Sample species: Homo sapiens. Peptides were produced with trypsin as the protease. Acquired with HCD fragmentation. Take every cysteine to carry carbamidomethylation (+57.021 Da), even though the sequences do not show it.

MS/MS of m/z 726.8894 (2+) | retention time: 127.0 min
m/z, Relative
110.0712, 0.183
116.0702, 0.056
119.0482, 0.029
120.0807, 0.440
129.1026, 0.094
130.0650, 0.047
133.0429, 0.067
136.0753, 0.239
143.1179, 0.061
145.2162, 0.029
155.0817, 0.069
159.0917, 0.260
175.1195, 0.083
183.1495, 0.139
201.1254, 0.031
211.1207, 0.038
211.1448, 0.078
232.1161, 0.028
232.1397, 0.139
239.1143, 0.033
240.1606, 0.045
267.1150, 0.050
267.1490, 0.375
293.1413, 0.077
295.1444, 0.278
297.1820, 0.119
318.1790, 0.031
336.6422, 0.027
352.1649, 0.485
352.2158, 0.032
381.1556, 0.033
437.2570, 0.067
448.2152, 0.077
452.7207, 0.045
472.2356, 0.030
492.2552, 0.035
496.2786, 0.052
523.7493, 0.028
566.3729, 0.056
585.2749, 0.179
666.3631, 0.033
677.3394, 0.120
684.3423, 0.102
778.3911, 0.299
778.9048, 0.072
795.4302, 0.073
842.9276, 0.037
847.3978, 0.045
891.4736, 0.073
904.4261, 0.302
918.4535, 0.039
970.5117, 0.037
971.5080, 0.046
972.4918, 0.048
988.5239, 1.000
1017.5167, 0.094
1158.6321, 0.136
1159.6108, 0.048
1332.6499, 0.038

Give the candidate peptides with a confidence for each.
1. FFGLPITGMLNSR, almost certain

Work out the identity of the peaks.
175.1195 y1; 677.3394 y6; 778.3911 y7; 891.4736 y8; 988.5239 y9; 1158.6321 y11; 295.1444 b2; 352.1649 b3; 970.5117 y9-H2O; 971.5080 y9-NH3; 267.1490 a2; 183.1495 int(LP-CO); 211.1448 int(LP); 318.1790 int(FGL); 120.0807 Imm-F

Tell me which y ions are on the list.
y1, y6, y7, y8, y9 and y11.

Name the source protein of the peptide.
Matrilysin (MMP7, P09237), residues 65 to 77.

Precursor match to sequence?
Error +3.3 ppm vs. calculated m/z 726.8870.

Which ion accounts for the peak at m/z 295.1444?
m/z: 295.1444 | Ion: b2 | Description: the first 2 residues (FF), charge 1+